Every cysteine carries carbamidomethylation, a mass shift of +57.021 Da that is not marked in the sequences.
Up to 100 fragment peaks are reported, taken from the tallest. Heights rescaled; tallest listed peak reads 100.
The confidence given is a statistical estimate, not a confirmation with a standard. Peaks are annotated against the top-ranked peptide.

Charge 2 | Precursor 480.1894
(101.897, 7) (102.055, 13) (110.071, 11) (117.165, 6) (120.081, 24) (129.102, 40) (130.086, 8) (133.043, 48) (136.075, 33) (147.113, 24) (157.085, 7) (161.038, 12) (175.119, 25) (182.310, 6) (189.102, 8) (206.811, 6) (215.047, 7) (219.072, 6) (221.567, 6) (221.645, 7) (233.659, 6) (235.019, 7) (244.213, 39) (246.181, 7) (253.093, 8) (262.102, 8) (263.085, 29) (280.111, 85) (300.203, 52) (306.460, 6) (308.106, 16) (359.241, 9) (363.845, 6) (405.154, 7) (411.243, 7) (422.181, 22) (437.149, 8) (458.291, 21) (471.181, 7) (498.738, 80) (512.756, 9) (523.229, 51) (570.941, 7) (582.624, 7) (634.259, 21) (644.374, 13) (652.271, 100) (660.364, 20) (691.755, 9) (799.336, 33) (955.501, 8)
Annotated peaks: 102.055 [imm. E]; 120.081 [imm. F]; 133.043 [a1]; 175.119 [y1]; 280.111 [a2]; 308.106 [b2]; 405.154 [y3-NH3]; 422.181 [y3]; 437.149 [b3]; 471.181 [parent-H2O^2+]; 523.229 [y4]; 634.259 [y5-H2O]; 652.271 [y5]; 799.336 [y6]
Putative peptide: CFETCSR
Confidence in the match: 99%
Molecular formula: C37H58N12O14S2
Monoisotopic mass: 958.3637 Da
Mass error: +0.6 ppm
Bond coverage: 5 of 6
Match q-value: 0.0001
Organism: Entamoeba histolytica
Measured neutral mass: 958.364 Da
Order taken from the database: C5-S6

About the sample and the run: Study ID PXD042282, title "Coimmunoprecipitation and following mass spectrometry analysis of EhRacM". Sample: Entamoeba histolytica HM-1:IMSS. Peptides were generated by digestion with trypsin. For these measurements the instrument was Orbitrap Fusion Lumos.